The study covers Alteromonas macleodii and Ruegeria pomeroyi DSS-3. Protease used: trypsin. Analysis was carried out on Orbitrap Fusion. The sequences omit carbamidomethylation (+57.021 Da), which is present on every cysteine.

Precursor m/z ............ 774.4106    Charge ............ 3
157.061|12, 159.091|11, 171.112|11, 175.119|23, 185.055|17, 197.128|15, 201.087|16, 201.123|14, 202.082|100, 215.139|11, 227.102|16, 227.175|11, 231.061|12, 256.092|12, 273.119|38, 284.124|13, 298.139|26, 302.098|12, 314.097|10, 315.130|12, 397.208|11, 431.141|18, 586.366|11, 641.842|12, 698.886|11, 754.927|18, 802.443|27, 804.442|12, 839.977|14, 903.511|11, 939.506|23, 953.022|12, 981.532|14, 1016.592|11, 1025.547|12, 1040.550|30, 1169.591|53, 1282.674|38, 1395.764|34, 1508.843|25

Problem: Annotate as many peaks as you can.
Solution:
175.119  y1
586.366  y5
802.443  y7
939.506  y8
1040.550  y9
1169.591  y10
1282.674  y11
641.842  y11 2+
1395.764  y12
1508.843  y13
754.927  y13 2+
839.977  y15 2+
953.022  y17 2+
981.532  y18 2+
202.082  b2
273.119  b3
185.055  b2-NH3
256.092  b3-NH3
171.112  internal-AV
201.087  internal-EA
227.102  internal-PE
227.175  internal-LL
284.124  internal-GPE
298.139  internal-PEA
397.208  internal-PEAV

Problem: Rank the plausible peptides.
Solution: SNASGPEAVLLIETHSEALINR (high)

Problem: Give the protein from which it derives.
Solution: Endonuclease GajA/Old nuclease/RecF-like AAA domain-containing protein (SPO1693, Q5LSS3, Ruegeria pomeroyi), residues 456 to 477.